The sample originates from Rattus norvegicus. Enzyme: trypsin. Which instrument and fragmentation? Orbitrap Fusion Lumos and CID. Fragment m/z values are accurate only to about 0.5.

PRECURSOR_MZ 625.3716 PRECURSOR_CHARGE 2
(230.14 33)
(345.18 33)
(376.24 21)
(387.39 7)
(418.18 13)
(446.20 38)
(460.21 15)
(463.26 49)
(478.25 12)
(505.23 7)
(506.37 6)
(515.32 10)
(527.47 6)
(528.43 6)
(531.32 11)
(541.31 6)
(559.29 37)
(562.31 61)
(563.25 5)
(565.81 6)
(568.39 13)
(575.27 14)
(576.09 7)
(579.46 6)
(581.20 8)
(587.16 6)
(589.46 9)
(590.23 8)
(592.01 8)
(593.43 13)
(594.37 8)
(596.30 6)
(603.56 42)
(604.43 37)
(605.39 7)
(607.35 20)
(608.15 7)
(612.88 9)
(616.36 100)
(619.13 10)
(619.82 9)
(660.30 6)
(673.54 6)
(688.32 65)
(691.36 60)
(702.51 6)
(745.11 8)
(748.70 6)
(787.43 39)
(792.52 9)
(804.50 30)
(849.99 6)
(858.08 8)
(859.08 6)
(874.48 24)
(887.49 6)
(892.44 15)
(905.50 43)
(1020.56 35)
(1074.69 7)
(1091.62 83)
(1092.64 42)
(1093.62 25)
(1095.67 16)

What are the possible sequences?
(+229.16)-DTIEVSK(+229.16), 99%

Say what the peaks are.
mz,ion
345.18,b1
376.24,y1
418.18,a2
446.20,b2
463.26,y2
531.32,a3
541.31,b3-18
559.29,b3
562.31,y3
563.25,y3+i
616.36,precursor-18(2+)
660.30,a4
688.32,b4
691.36,y4
787.43,b5
804.50,y5
874.48,b6
887.49,y6-18
905.50,y6

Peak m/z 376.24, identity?
m/z 376.24 is labelled y1, which refers to the last residue (K), charge 1+.

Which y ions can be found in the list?
y1, y2, y3, y4, y5 and y6.

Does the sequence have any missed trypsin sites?
No missed sites.

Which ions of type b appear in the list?
b1, b2, b3, b4, b5 and b6.